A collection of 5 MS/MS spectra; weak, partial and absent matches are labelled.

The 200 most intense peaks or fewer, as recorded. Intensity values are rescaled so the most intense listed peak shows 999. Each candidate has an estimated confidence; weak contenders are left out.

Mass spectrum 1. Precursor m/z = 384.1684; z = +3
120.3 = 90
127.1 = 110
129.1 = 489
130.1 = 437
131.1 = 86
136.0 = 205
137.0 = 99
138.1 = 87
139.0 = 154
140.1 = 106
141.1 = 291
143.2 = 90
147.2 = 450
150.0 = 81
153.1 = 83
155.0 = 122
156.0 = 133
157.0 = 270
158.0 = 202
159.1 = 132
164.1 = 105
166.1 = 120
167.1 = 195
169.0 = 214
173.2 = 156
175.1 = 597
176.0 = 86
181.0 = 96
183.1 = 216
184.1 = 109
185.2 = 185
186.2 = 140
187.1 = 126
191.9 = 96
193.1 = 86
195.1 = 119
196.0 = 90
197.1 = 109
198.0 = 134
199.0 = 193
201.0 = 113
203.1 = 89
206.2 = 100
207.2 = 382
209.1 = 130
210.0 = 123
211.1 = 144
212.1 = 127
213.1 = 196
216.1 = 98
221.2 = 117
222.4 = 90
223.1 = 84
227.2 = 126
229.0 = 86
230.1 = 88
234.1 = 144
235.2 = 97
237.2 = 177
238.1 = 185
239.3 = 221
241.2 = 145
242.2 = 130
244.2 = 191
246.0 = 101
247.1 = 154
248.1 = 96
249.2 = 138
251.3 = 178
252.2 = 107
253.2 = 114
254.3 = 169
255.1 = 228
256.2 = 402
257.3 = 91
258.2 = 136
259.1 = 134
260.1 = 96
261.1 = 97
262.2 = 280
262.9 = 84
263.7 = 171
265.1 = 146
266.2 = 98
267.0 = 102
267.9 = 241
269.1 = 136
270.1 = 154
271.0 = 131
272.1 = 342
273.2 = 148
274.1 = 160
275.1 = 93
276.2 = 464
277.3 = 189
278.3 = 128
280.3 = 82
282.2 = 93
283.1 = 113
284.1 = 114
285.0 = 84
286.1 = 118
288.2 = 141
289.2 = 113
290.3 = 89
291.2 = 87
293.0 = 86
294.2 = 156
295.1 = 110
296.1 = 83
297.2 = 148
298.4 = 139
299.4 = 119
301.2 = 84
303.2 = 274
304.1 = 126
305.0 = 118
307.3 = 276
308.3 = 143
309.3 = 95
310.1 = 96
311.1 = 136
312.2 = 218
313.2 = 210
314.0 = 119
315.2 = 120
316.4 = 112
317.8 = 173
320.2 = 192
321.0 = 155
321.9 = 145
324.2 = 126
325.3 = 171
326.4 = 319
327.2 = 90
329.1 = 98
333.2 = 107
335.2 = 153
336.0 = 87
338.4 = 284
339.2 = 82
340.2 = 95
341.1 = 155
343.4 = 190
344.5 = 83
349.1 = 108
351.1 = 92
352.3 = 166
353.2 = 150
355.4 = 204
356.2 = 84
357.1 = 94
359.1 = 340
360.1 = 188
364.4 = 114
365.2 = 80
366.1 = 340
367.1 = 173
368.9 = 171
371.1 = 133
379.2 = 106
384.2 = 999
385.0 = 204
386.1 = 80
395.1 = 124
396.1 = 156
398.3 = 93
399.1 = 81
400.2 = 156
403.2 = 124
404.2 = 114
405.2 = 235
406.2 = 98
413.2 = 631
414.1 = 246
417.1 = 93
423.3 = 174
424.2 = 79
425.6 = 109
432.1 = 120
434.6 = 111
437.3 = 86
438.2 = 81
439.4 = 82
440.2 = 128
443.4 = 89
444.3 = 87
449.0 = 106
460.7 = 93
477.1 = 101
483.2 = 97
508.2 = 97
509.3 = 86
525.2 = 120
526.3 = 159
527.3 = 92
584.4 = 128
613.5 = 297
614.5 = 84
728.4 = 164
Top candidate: S(ph)PSADSIHTR, 90%; SPS(ph)ADSIHTR, 10%
The fragments leave the site open.
PTMs: phosphorylation on S1
Order not fixed by the main ion series: S1-P2, S3-A4
Assignments for the first candidate: 167.1 [b2-H3PO4+], 175.1 [y1+], 265.1 [b2+], 276.2 [y2+], 307.3 [y5++], 413.2 [y3+], 414.1 [y3+ isotope], 526.3 [y4+], 613.5 [y5+], 614.5 [y5+ isotope], 728.4 [y6+]

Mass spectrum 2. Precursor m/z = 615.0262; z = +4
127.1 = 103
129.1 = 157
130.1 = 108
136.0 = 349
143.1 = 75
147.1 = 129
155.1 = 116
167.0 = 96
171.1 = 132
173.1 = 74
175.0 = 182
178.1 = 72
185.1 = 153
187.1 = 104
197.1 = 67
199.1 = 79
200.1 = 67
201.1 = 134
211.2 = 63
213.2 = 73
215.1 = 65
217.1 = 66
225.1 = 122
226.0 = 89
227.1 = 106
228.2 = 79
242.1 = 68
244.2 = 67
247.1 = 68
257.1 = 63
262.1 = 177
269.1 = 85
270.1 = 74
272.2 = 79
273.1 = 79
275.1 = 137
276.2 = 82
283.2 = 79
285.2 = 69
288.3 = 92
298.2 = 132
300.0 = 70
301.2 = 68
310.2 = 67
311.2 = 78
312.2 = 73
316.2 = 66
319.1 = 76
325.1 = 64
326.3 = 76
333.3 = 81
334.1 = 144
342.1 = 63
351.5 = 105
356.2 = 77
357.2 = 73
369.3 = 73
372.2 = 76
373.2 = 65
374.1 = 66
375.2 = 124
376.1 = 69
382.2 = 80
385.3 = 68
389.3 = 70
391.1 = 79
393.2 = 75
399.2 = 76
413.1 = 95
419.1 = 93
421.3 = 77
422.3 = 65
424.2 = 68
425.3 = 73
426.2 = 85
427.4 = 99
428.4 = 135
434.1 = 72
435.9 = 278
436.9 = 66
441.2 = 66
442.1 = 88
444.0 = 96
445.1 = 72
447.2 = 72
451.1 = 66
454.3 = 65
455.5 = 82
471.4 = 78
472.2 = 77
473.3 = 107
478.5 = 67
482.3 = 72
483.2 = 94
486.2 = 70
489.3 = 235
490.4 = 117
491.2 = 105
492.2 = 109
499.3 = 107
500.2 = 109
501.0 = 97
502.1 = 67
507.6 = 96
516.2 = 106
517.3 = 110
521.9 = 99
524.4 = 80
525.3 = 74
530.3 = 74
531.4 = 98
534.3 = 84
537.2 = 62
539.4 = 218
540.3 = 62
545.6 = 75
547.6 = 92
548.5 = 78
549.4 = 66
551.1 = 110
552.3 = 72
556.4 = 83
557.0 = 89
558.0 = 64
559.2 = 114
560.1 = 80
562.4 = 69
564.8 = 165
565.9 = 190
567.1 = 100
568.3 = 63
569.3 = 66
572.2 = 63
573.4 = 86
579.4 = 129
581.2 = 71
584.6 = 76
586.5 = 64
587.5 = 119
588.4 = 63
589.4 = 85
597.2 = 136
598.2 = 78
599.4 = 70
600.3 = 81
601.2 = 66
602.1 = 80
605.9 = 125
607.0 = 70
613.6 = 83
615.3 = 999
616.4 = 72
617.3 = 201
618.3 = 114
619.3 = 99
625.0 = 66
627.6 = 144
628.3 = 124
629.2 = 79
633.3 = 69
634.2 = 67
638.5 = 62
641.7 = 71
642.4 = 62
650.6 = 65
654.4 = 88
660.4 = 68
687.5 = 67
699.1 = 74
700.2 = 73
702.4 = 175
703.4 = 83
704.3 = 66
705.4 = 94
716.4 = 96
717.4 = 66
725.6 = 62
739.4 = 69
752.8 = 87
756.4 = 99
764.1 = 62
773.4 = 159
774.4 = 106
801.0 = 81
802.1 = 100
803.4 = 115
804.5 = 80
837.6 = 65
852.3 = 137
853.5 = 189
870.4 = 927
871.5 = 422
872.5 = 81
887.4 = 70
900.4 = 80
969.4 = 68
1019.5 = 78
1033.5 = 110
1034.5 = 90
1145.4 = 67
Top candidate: TS(ph)PMSHSFANFHYPGVQNLSR, 75%; T(ph)SPMSHSFANFHYPGVQNLSR, 10%; TSPMSHS(ph)FANFHYPGVQNLSR, 5%; TSPMS(ph)HSFANFHYPGVQNLSR, 5%
The fragments leave the site open.
Assignments for the first candidate: 136.0 [imm(Y)], 175.0 [y1+], 262.1 [y2+], 269.1 [b2+], 375.2 [y3+], 399.2 [b4-H3PO4+], 486.2 [b5-H3PO4+], 489.3 [y4+], 600.3 [y5-NH3+], 617.3 [y5+], 716.4 [y6+ or y12++], 756.4 [y7-NH3+], 773.4 [y7+], 870.4 [y8+], 1033.5 [y9+], 1034.5 [y9+ isotope]

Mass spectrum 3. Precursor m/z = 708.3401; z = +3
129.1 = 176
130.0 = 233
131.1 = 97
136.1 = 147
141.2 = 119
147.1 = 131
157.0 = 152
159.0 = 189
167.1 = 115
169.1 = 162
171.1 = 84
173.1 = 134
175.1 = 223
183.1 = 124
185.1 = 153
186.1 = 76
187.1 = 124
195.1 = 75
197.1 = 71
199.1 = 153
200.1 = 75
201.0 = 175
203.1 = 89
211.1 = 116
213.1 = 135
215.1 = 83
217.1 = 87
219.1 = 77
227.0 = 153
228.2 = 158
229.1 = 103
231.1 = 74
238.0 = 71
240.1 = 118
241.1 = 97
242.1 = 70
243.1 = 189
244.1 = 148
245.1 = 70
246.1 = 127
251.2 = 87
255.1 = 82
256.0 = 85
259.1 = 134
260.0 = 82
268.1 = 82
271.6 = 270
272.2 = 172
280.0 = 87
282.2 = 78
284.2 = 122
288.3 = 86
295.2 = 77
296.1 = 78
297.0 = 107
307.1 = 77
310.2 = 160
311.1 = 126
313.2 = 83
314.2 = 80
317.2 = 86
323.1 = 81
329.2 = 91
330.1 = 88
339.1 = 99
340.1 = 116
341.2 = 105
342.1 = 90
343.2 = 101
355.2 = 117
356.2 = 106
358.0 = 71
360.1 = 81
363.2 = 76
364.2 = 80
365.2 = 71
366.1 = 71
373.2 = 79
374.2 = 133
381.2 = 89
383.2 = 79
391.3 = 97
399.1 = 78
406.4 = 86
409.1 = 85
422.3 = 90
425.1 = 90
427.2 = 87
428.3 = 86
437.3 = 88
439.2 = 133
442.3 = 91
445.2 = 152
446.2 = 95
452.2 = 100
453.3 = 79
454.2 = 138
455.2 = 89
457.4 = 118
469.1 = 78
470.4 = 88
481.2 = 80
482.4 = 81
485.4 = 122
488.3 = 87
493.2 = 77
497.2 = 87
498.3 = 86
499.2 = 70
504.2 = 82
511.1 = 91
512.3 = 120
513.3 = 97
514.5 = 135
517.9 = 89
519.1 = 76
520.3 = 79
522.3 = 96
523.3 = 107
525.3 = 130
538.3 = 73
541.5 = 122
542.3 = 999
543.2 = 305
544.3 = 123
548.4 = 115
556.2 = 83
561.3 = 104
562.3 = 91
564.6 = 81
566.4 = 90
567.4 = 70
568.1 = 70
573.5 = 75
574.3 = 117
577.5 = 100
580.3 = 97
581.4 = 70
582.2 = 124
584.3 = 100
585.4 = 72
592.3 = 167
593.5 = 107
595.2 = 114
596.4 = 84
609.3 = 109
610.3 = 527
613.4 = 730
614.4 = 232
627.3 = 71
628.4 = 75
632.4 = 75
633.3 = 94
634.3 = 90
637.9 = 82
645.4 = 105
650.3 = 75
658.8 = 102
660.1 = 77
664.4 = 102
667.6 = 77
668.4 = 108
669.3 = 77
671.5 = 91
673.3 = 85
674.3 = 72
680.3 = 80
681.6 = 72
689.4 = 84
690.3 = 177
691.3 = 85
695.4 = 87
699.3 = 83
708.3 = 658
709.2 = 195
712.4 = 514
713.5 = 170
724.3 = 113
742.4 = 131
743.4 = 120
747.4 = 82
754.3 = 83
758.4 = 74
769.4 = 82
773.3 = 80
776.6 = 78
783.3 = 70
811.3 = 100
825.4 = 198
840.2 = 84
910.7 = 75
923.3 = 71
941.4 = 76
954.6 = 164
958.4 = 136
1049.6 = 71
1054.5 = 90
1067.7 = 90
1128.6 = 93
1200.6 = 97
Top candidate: SALNSESAS(ph)ELELVAPAQAR, 45%; SALNS(ph)ESASELELVAPAQAR, 40%; SALNSES(ph)ASELELVAPAQAR, 15%
The fragments leave the site open.
Assignments for the first candidate: 159.0 [b2+], 175.1 [y1+], 246.1 [y2+], 272.2 [b3+], 307.1 [y6++], 374.2 [y3+], 445.2 [y4+], 542.3 [y5+], 543.2 [y5+ isotope], 584.3 [b6-H2O+], 613.4 [y6+], 614.4 [y6+ isotope], 689.4 [b7+], 712.4 [y7+], 713.5 [y7+ isotope], 825.4 [y8+], 954.6 [y9+], 958.4 [b10-H3PO4+], 1067.7 [y10+], 1200.6 [b12-H3PO4+]

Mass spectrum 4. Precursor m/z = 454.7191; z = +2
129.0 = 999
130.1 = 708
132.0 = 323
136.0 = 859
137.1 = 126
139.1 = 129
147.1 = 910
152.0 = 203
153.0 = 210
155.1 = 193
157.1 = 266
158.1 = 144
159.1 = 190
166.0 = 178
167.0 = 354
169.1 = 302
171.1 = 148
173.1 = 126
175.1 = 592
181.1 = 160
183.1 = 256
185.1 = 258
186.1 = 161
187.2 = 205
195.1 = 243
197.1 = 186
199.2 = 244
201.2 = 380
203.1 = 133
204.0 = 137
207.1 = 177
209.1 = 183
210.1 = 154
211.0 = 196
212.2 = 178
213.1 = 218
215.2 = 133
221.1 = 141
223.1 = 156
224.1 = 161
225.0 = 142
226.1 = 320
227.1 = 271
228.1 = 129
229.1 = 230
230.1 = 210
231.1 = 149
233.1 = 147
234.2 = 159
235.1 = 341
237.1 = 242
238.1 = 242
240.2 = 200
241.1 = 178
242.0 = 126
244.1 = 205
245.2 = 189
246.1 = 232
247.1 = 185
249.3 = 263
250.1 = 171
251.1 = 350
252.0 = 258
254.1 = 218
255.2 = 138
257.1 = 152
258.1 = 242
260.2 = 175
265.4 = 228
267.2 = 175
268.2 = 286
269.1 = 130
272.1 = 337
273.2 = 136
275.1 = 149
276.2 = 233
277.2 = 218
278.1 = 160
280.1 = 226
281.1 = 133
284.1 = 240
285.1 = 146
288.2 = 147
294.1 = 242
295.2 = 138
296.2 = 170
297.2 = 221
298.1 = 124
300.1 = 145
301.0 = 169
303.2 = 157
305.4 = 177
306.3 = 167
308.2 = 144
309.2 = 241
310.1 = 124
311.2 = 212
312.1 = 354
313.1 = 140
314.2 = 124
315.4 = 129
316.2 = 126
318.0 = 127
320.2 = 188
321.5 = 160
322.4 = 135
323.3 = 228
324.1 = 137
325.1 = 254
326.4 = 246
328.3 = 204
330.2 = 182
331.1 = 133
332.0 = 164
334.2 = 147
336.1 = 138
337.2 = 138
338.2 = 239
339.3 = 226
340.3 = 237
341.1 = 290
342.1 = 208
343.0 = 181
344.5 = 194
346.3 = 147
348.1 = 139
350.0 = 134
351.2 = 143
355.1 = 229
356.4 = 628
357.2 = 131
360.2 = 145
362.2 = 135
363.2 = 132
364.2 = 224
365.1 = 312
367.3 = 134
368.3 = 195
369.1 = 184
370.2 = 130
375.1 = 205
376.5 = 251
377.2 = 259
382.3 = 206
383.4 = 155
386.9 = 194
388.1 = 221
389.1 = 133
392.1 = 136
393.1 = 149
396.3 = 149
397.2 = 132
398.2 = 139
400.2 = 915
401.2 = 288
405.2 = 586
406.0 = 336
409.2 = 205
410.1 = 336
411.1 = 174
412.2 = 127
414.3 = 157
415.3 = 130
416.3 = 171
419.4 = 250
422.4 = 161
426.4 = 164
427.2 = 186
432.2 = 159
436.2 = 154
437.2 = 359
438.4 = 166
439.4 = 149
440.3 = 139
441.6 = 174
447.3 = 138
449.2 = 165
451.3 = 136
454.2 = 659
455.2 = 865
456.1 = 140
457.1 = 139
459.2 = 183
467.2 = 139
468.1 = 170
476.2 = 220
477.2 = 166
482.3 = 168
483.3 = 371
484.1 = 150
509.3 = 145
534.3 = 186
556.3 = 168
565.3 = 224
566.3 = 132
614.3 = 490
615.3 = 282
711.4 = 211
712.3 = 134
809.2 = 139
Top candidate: VPMT(ph)PGVK, 99%
PTMs: phosphorylation on T4
Order not fixed by the main ion series: V1-P2
Assignments: 129.0 [y1-H2O+], 147.1 [y1+], 169.1 [a2+], 197.1 [b2+], 246.1 [y2+], 300.1 [a3+], 303.2 [y3+], 328.3 [b3+], 400.2 [y4+], 401.2 [y4+ isotope], 483.3 [y5-H3PO4+], 484.1 [y5-H3PO4+ isotope], 614.3 [y6-H3PO4+], 711.4 [y7-H3PO4+]

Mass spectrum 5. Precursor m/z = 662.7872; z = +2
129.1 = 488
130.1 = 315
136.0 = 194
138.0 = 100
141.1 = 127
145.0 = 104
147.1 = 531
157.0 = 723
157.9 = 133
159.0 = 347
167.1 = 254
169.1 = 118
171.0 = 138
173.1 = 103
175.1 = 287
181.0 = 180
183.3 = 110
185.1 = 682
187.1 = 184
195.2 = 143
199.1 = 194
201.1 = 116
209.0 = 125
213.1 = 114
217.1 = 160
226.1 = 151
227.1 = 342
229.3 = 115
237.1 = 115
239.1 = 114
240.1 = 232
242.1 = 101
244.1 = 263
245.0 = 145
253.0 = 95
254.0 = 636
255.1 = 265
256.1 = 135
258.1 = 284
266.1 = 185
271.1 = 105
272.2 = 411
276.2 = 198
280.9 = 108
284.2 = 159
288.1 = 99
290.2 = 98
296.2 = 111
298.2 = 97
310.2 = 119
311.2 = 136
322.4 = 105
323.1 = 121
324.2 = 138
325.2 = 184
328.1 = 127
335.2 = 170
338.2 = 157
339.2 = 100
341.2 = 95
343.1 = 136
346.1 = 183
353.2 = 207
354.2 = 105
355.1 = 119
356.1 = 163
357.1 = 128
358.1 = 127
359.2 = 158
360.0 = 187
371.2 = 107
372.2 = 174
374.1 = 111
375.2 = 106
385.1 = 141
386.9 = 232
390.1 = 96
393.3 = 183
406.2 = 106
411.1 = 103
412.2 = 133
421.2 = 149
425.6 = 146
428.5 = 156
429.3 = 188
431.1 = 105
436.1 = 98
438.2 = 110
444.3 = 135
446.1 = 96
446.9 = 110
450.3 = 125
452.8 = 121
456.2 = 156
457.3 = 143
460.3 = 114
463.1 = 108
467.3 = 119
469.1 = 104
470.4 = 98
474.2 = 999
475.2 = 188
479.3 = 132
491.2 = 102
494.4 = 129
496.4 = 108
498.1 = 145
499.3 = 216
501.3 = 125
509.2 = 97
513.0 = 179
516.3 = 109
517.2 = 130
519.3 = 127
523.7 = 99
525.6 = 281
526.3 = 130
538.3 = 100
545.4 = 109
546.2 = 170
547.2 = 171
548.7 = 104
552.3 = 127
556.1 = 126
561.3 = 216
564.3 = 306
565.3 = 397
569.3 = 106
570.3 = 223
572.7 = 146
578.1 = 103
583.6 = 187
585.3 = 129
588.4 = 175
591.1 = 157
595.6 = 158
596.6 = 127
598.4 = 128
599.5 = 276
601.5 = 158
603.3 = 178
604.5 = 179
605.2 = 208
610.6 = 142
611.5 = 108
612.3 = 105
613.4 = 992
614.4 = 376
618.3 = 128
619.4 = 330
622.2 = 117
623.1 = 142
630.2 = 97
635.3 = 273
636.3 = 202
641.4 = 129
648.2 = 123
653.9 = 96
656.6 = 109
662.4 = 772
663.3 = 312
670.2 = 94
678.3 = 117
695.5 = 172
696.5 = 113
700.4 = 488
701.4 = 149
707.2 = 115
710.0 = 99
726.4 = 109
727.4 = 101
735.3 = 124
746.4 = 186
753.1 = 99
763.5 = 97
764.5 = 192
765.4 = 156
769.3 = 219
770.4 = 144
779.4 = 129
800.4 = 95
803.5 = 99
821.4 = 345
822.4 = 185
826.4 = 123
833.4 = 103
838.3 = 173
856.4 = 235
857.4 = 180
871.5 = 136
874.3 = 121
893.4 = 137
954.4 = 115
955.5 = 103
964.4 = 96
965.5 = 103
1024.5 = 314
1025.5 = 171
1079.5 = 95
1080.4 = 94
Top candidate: SPSVSS(ph)PEPTEK, 90%; SPSVS(ph)SPEPTEK, 5%
The fragments leave the site open.
PTMs: phosphorylation on S6
Order not fixed by the main ion series: S5-S6, P9-T10
Assignments for the first candidate: 129.1 [y1-H2O+], 147.1 [y1+], 157.0 [a2+], 167.1 [b2-H2O+], 185.1 [b2+], 254.0 [b3-H2O+], 272.2 [b3+], 276.2 [y2+], 353.2 [b4-H2O+], 371.2 [b4+], 474.2 [y4+], 475.2 [y4+ isotope], 603.3 [y5+], 613.4 [p-H3PO4++], 619.4 [y11++], 653.9 [p-H2O++], 700.4 [y6+], 701.4 [y6+ isotope], 856.4 [y8-H3PO4+], 954.4 [y8+]

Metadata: Biological source: Mus musculus. Source instrument: Orbitrap Fusion Lumos. Fragment tolerance: 0.5 m/z.